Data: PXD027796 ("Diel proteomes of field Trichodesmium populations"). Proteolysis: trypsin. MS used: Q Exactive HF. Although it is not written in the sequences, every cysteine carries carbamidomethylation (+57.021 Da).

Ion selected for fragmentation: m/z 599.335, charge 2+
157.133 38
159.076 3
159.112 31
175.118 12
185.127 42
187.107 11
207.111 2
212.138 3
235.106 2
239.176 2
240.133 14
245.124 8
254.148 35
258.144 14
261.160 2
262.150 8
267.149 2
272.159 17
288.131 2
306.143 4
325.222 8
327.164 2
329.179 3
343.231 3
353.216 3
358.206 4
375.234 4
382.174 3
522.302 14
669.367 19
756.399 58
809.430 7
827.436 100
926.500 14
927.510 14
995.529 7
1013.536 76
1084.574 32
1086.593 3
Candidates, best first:
1. IASVASFFLSR (prob. 99%)
Modifications: none
Chemical formula: C56H88N14O15
Calculated mass: 1196.6554 Da
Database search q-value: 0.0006
Peak assignments: 157.133: a2, 159.076: internal-AS, 159.112: internal-SV-CO, 175.118: y1, 185.127: b2, 187.107: internal-SV, 207.111: internal-SF-CO, 235.106: internal-SF, 240.133: internal-ASV-H2O, 245.124: y2-NH3, 254.148: b3-H2O, 258.144: internal-ASV, 261.160: internal-FL, 262.150: y2, 272.159: b3, 288.131: internal-ASF-H2O, 306.143: internal-ASF, 329.179: internal-ASVA, 353.216: b4-H2O, 358.206: y3-NH3, 375.234: y3, 382.174: internal-SFF, 522.302: y4, 669.367: y5, 756.399: y6, 809.430: y7-H2O, 827.436: y7, 926.500: y8, 927.510: y8 13C, 995.529: y9-H2O, 1013.536: y9, 1084.574: y10